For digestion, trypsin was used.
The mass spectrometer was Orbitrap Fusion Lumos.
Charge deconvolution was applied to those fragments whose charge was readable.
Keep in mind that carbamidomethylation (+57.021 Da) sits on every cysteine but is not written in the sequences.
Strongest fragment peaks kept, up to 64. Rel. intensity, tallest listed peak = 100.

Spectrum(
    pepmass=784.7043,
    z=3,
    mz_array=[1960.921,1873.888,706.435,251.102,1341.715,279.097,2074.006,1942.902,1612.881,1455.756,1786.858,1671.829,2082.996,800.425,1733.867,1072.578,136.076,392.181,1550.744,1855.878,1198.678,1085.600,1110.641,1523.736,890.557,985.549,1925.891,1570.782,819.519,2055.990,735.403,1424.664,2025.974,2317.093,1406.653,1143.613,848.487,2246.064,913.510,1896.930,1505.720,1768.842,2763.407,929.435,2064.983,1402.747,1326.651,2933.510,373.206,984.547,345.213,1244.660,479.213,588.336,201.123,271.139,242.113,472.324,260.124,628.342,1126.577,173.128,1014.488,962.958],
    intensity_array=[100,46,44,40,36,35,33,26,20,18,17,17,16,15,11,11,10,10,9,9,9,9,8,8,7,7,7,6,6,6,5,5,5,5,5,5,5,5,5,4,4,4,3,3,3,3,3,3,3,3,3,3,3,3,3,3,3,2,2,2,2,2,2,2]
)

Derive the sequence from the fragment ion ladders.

The neutral mass calculated from the precursor m/z 784.7043 and charge 3+ is 2351.091 Da.

y series, read from the C-terminus, beginning at water plus a proton (19.018):
y? 588.336: +569.318 = an unresolved gap
y? 735.403: +147.067 = F
y? 848.487: +113.084 = L/I
y? 985.549: +137.062 = H
y? 1072.578: +87.029 = S
y? 1143.613: +71.035 = A
y? 1244.660: +101.047 = T
y? 1341.715: +97.055 = P
y? 1455.756: +114.041 = N
y? 1570.782: +115.026 = D
y? 1671.829: +101.047 = T
y? 1786.858: +115.029 = D
y? 1873.888: +87.030 = S
y? 1960.921: +87.033 = S
y? 2074.006: +113.085 = L/I
Last y ion to whole peptide (MH+): 278.09 = a gap that could be D + Y, or F + M, or M + M(+15.99)

b ions read from the N-terminal end; the starting point is a proton (1.007):
b2 279.097: +278.090 = a gap that could be D + Y, or F + M, or M + M(+15.99)
b3 392.181: +113.084 = L/I
b4 479.213: +87.032 = S

Result: <gap 278.090>LSSDTDNPTASHLF<gap 569.318>, incomplete where a mass is shown. L is written for L/I.

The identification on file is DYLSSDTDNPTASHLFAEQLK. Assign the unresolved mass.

Gap 278.090 -> DY (278.090)
Gap 569.318 -> AEQLK (569.317)
Calculated mass 2351.092 Da; observed 2351.091 Da.

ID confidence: firm
Marked peaks:
588.336: y5
735.403: y6
848.487: y7
985.549: y8
1072.578: y9
1143.613: y10
1244.660: y11
1341.715: y12
1455.756: y13
1570.782: y14
1671.829: y15
1786.858: y16
1873.888: y17
1960.921: y18
2074.006: y19
279.097: b2
392.181: b3
479.213: b4
1768.842: y16-H2O
1855.878: y17-H2O
1942.902: y18-H2O
2055.990: y19-H2O
251.102: a2
173.128: int. LS-CO
201.123: int. LS
242.113: int. TAS-H2O
260.124: int. TAS
136.076: immonium Y